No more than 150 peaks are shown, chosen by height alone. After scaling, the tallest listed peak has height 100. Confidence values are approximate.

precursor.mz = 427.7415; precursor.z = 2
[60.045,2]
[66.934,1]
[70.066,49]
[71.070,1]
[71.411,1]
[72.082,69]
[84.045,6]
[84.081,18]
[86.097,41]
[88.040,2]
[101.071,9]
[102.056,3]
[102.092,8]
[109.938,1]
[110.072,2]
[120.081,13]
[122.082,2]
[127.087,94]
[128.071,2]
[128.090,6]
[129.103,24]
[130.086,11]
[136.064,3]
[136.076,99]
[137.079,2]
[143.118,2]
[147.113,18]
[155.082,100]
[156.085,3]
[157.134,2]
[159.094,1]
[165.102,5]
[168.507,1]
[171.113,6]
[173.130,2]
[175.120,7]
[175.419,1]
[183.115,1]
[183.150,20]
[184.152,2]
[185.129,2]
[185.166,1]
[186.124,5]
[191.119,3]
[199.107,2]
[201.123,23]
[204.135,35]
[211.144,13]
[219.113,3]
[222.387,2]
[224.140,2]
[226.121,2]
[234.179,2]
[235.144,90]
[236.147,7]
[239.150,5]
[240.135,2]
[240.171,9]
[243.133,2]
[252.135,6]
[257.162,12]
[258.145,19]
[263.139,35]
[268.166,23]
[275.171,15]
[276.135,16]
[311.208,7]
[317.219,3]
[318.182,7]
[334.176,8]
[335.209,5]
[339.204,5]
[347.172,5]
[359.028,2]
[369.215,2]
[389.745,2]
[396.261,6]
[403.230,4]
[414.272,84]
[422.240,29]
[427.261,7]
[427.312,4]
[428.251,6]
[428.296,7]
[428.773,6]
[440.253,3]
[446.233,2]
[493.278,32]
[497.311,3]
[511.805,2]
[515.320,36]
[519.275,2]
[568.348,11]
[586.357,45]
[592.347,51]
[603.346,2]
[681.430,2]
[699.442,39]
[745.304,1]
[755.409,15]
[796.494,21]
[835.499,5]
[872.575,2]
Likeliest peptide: VYVAFQK, probability 99%
Modifications: none | Bonds covered: 6 of 6 | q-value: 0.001 | Stretches of unproven order: none
Fragment annotation: 147.113 is y1 +K | 275.171 is y2 +Q | 422.240 is y3 +F | 493.278 is y4 +A | 592.347 is y5 +V | 755.409 is y6 +Y | 263.139 is b2 +VY | 129.103 is y1-H2O | 130.086 is y1-NH3 | 257.162 is y2-H2O | 258.145 is y2-NH3 | 235.144 is a2 | 318.182 is internal VAF | 334.176 is internal YVA | 347.172 is internal AFQ | 72.082 is immonium V | 84.045 is immonium Q-NH3 | 84.081 is immonium K-NH3 | 101.071 is immonium Q | 120.081 is immonium F | 136.076 is immonium Y | 137.079 is immonium Y+i | 236.147 is a2+i

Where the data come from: Organism(s): Verticillium dahliae JR2. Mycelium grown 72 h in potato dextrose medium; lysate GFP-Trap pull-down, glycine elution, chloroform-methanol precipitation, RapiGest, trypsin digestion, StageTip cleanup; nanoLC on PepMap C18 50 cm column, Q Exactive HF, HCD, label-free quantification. Recorded for this sample: strain: JR2; material: mycelium; medium: potato dextrose medium; time: 72 h growth; extract: GFP-Trap affinity pull-down. The peptides come from proteins digested with trypsin. Run on Q Exactive HF. The software merged each recognised isotope cluster into one peak at charge 1.